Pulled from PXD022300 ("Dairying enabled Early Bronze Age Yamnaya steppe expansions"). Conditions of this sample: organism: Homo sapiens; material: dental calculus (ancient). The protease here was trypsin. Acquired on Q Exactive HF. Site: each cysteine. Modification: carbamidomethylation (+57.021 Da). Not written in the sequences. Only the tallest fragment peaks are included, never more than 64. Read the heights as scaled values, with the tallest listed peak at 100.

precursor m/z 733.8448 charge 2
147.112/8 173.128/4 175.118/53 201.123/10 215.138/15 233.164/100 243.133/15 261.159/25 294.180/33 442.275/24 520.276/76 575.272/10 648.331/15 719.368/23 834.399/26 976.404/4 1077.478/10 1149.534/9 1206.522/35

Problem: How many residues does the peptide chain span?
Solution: 13 amino acid residues.

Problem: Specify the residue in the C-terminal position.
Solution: Lysine [K].

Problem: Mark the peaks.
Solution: 147.112 = y1 | 215.138 = internal IE-28 | 233.164 = a2 | 243.133 = internal IE | 261.159 = b2 | 294.180 = y2 | 520.276 = y4 | 648.331 = y6 | 719.368 = y7 | 834.399 = y8 | 1077.478 = y10 | 1206.522 = y11

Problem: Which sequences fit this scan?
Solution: FIEDQDAGAPEFK - 99%